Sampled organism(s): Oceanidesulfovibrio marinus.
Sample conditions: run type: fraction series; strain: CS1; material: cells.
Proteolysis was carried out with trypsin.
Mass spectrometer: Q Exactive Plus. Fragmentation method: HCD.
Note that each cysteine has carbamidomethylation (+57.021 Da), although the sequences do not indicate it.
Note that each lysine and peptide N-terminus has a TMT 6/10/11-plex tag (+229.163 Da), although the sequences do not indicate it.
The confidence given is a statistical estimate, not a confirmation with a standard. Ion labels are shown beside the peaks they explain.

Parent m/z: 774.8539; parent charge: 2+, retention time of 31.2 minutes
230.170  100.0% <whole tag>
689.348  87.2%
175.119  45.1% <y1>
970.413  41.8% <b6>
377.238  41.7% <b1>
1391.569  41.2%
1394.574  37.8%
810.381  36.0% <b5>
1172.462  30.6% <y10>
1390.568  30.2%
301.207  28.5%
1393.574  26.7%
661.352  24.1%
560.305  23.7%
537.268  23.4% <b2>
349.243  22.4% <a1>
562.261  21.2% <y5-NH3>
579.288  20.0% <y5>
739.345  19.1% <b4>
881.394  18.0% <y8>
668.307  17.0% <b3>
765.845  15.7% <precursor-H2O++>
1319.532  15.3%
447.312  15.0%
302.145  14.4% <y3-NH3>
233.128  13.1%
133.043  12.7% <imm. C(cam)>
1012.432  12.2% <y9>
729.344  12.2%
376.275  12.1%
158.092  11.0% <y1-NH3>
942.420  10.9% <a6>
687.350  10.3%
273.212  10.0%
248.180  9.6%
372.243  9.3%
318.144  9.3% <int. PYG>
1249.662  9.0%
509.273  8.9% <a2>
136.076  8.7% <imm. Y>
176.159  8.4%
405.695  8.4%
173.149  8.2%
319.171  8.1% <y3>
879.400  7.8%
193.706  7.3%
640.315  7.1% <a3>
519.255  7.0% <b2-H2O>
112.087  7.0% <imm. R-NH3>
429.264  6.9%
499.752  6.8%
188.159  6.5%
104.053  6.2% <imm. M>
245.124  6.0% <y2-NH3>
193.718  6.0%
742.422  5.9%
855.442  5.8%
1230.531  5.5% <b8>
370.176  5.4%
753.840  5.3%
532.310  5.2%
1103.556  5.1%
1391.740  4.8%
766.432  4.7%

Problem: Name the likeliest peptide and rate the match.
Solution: FCMAACPYGSR
Confidence: 99%
Runners-up: none found

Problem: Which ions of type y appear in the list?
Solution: y1, y3, y5, y8, y9 and y10.